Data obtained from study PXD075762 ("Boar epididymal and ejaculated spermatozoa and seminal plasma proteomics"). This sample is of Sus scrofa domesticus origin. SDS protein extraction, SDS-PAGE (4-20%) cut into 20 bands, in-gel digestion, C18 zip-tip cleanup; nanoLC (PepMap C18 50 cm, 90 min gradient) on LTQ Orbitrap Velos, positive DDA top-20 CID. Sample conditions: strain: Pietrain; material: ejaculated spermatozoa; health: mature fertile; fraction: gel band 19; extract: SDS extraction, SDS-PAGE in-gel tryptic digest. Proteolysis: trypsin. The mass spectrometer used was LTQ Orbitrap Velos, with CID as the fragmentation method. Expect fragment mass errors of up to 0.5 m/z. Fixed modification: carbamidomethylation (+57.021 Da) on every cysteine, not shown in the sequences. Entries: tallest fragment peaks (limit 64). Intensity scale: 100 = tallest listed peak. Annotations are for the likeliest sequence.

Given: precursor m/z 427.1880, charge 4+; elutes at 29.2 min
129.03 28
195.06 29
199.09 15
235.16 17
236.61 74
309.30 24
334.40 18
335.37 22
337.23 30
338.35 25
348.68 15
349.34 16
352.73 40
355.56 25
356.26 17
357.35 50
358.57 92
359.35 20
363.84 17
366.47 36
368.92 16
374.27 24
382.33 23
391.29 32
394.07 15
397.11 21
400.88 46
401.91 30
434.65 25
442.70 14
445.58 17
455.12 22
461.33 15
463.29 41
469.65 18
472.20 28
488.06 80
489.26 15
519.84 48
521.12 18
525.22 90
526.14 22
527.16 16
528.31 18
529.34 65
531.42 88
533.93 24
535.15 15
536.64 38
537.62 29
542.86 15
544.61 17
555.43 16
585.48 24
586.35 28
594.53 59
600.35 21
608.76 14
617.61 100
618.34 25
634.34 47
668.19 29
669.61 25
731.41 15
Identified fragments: 236.61 y3++; 335.37 y2+; 358.57 y8+++; 366.47 y5++; 391.29 b6++; 434.65 y6++; 463.29 y7++; 472.20 y3+; 529.34 y4+; 531.42 y12+++; 536.64 y8++; 594.53 y9++; 634.34 b5+; 731.41 y5+
Sequence: NEKFDFGHW(ox)GHCR
Reliability: 0.85
Runners-up: none
Modified residues: oxidation on W9
Mass error: +0.8 ppm
Cleavages seen: 9 of 12
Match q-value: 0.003